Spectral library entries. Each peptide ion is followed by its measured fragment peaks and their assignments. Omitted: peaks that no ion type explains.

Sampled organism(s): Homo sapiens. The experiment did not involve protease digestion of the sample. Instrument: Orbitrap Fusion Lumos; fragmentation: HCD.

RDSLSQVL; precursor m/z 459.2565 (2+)
```text
132.102(0.147) = y1
173.129(0.092) = SL-28 internal
198.087(0.035) = SQ-18 internal
201.124(0.025) = SL internal
216.099(0.027) = SQ internal
231.170(0.091) = y2
271.140(0.059) = b5-18^2
335.169(0.044) = b6-18^2
359.168(0.052) = b3
444.253(0.023) = a4
472.252(0.180) = b4
541.273(0.184) = b5-18
559.283(0.135) = b5
659.348(0.201) = a6
669.332(0.030) = b6-18
687.343(1.000) = b6
758.416(0.237) = a7
769.382(0.025) = b7-17
786.411(0.200) = b7
```
Confidence in the match: high, 99%

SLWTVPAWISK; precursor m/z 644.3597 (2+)
```text
159.092(0.548) = immonium W
173.128(0.367) = a2
201.123(0.173) = b2
234.145(0.087) = y2
355.177(0.156) = PAW internal
468.261(0.094) = PAWI internal
470.240(0.115) = b4-18
488.250(0.086) = b4
533.308(0.072) = y4
701.398(1.000) = y6
800.467(0.252) = y7
901.514(0.366) = y8
1087.594(0.185) = y9
```
Confidence in the match: high, 99%

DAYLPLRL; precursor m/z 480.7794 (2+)
```text
132.102(0.044) = y1
136.076(0.549) = immonium Y
159.076(0.163) = a2
183.149(0.016) = LP-28 internal
187.071(0.096) = b2
211.144(0.020) = LP internal
249.160(0.104) = YL-28 internal
249.673(0.085) = y4^2
277.155(0.028) = YL internal
288.203(0.015) = y2
350.135(0.194) = b3
367.245(0.025) = PLR internal
401.288(0.016) = y3
498.340(1.000) = y4
611.424(0.360) = y5
774.488(0.270) = y6
```
Confidence in the match: high, 99%

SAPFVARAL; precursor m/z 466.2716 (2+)
```text
120.081(0.113) = immonium F
131.082(0.199) = a2
132.102(0.048) = y1
159.076(0.100) = b2
217.133(0.450) = PF-28 internal
245.128(0.296) = PF internal
344.195(0.048) = PFV internal
387.237(0.888) = y7^2
430.277(0.333) = y4
529.345(1.000) = y5
676.414(0.974) = y6
773.467(0.431) = y7
```
Confidence in the match: high, 99%